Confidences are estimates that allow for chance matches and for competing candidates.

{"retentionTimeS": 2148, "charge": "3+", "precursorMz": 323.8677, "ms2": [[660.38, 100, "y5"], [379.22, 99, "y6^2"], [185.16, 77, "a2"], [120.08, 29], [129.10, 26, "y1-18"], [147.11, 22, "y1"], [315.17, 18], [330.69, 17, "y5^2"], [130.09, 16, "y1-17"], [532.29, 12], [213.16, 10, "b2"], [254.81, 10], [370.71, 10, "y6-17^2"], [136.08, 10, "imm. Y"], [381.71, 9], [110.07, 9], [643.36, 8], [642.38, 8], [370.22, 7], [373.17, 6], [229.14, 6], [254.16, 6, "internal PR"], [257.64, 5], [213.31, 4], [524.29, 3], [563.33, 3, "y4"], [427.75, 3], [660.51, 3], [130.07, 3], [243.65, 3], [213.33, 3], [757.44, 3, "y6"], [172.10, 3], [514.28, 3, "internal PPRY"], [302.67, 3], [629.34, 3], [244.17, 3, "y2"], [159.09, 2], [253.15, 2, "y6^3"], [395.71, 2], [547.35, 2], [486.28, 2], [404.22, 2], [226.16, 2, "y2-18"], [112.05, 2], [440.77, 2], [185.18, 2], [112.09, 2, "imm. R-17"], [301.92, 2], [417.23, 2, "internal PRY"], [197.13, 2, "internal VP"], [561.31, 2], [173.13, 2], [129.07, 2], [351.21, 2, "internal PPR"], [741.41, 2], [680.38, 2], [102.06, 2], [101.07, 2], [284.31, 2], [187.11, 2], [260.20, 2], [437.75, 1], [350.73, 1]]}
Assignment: LVPPRYPK
Match confidence: 98%
Modifications: none | Formula: C47H76N12O10 | Cleavages seen: 5 of 7 | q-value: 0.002 | Residues the ladder does not order: L1-V2, R5-Y6

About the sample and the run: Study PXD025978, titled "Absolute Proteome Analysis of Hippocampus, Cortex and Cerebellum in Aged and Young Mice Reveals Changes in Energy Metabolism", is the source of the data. The sample derives from Mus musculus. Sample details: strain: C57BL/10J; extract: SDS lysate, MED FASP LysC and trypsin digest. enzyme=trypsin. The measurements used Q Exactive HF as the mass spectrometer and HCD for fragmentation.